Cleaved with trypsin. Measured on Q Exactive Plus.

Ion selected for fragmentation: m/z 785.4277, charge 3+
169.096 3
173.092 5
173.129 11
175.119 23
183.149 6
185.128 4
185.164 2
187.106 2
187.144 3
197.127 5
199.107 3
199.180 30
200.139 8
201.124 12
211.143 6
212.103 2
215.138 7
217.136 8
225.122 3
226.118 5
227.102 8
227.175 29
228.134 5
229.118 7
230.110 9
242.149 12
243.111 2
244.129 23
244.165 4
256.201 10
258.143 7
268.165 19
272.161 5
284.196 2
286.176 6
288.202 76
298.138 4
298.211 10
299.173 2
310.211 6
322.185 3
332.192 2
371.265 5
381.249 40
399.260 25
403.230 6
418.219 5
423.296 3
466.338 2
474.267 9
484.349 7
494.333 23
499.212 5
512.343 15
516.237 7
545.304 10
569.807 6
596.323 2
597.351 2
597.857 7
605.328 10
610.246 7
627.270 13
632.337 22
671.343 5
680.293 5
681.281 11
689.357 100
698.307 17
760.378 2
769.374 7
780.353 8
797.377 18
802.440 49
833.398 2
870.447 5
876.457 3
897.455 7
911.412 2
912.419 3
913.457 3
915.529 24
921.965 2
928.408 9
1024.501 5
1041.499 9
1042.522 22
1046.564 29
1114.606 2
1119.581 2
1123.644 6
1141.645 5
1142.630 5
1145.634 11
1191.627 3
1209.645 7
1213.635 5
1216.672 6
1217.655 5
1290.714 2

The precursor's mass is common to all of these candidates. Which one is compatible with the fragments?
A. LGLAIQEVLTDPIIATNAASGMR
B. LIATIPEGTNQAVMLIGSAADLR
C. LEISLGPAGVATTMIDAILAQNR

Answer: B
For the b and y ions, the match counts are 2 for A, 18 for B and 1 for C.

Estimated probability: 0.99
Assignments:
175.12,y1
288.20,y2
403.23,y3
474.27,y4
545.30,y5
632.34,y6
689.36,y7
802.44,y8
915.53,y9
1046.56,y10
1145.63,y11
1216.67,y12
921.97,y18(2+)
227.18,b2
298.21,b3
399.26,b4
512.34,b5
1209.65,b12
671.34,y7-H2O
913.46,y18-NH3(2+)
381.25,b4-H2O
494.33,b5-H2O
1191.63,b12-H2O
1290.71,b13-H2O
199.18,a2
371.27,a4
484.35,a5
173.09,internal AT
183.15,internal IP-CO
185.13,internal IA
187.14,internal TI-CO
197.13,internal TI-H2O
199.11,internal PE-CO
201.12,internal DL-CO
211.14,internal IP
215.14,internal TI
227.10,internal PE
229.12,internal DL
258.14,internal IGS
268.17,internal IAT-H2O
284.20,internal LIG
286.18,internal IAT
299.17,internal QAV
499.21,internal PEGTN
627.27,internal PEGTNQ